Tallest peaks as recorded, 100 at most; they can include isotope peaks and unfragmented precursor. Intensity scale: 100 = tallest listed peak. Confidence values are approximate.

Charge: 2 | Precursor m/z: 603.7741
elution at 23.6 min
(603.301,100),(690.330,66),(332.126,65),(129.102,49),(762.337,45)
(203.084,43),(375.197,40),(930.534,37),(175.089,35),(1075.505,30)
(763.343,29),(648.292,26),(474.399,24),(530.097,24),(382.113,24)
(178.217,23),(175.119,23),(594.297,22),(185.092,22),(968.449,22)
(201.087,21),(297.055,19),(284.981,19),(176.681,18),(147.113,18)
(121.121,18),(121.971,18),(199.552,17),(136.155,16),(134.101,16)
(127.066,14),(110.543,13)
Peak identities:
147.113	y1 +K
375.197	y5
648.292	y8 +TGD
762.337	y9 +N
1075.505	y12 +AEL
203.084	b2 +MA
332.126	b3 +E
129.102	y1-H2O
175.089	a2
763.343	y9 isotope
Interpretation: MAELNTGDGGGGK (0.99)
Formula: C47H79N15O20S | Mass error: -0.8 ppm | Explained intensity: 40% | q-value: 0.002 | Organism: Flavobacterium johnsoniae

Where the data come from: Species: Flavobacterium johnsoniae UW101. Sample conditions: strain: UW101; extract: SDS-PAGE gel bands, trypsin digest. Proteins were subjected to digestion with trypsin. Spectra from Orbitrap Fusion Lumos.